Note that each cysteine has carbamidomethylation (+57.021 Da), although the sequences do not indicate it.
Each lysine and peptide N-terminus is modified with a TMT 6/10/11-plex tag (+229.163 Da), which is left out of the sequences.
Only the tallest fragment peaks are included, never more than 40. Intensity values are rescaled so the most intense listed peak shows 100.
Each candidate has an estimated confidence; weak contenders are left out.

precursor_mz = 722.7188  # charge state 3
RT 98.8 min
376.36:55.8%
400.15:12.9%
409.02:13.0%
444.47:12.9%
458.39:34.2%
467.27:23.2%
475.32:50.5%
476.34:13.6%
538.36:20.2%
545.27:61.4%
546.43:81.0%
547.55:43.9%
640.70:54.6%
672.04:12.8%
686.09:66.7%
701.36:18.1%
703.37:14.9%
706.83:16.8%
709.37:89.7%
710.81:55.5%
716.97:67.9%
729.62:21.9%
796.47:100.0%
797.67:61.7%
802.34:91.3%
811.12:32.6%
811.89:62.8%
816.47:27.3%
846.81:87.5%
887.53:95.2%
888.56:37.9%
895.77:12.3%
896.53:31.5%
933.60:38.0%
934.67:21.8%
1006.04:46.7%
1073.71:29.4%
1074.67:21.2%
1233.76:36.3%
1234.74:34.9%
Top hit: SIDGTLAWCHSYAVK
Match probability: 99%
Alternative assignments: nothing close
Molecular formula: C92[13C]8H154N22[15N]2O27S
Error: +0.0 ppm
Intensity explained: 79%
Bonds covered: 11 of 14
Taxon: Paratrimastix pyriformis
Measured neutral mass: 2165.135 Da
Order taken from the database: S1-D3, G4-T5
Marked peaks:
y1	376.36
b6++	409.02
b7++	444.47
y6++	467.27
y2	475.32
y2 isotope	476.34
y7-H2O++	538.36
b3	545.27
y3	546.43
y8++	640.70
b10++	686.09
b5	703.37
y4	709.37
precursor-H2O+++	716.97
b11++	729.62
y5	796.47
y5 isotope	797.67
b12++	811.12
y12++	811.89
b6	816.47
b13++	846.81
b7	887.53
b7 isotope	888.56
b14++	895.77
y6	933.60
y6 isotope	934.67
b8	1073.71
b8 isotope	1074.67
b9	1233.76
b9 isotope	1234.74

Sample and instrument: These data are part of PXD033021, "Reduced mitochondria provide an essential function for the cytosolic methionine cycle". The sample originates from Paratrimastix pyriformis. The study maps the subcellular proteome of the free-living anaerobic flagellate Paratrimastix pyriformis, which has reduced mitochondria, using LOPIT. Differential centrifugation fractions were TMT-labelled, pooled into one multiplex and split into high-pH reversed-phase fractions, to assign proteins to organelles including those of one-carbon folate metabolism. Digestion was done with trypsin. Fragmentation: CID; instrument: Orbitrap Fusion. Fragment m/z values are accurate only to about 0.5.